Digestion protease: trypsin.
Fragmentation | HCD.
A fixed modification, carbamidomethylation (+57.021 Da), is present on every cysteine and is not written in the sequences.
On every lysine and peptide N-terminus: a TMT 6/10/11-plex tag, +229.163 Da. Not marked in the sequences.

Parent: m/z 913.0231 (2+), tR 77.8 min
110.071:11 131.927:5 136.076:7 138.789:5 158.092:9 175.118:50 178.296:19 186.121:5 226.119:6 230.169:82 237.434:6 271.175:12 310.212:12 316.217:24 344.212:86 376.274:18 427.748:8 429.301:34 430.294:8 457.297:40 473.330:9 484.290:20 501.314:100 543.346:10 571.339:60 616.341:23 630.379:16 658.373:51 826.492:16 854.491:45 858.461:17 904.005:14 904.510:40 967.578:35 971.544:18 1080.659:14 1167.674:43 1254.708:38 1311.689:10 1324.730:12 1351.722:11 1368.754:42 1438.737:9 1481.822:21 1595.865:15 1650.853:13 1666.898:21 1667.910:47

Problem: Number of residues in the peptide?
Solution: Residues: 14.

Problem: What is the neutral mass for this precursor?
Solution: 1824.032 Da, i.e. (m/z − 1.00728) × 2.

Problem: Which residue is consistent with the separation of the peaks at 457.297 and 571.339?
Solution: The distance between the peaks is 114.042, which fits the residue mass of asparagine (N), 114.043.

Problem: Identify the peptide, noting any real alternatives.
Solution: NLNSPVLLEDNVLR
How sure: almost certain, 99%
Could also be: none in contention

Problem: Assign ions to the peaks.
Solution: 501.314 y4; 344.212 b1; 230.169 tag ion; 571.339 b3; 658.373 b4; 175.118 y1; 854.491 b6; 1167.674 y10; 1368.754 y12; 457.297 b2; 904.510 p-NH3++; 1254.708 y11; 967.578 b7; 429.301 a2; 316.217 a1; 616.341 y5; 1481.822 y13; 484.290 y4-NH3; 971.544 y8; 858.461 y7; 630.379 a4; 1080.659 b8; 271.175 y2-NH3; 1324.730 b10; 310.212 internal-PVL; 1351.722 y12-NH3; 543.346 a3; 158.092 y1-NH3

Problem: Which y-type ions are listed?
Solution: y1, y4, y5, y7, y8, y10, y11, y12 and y13.

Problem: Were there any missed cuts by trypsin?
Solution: The peptide contains none.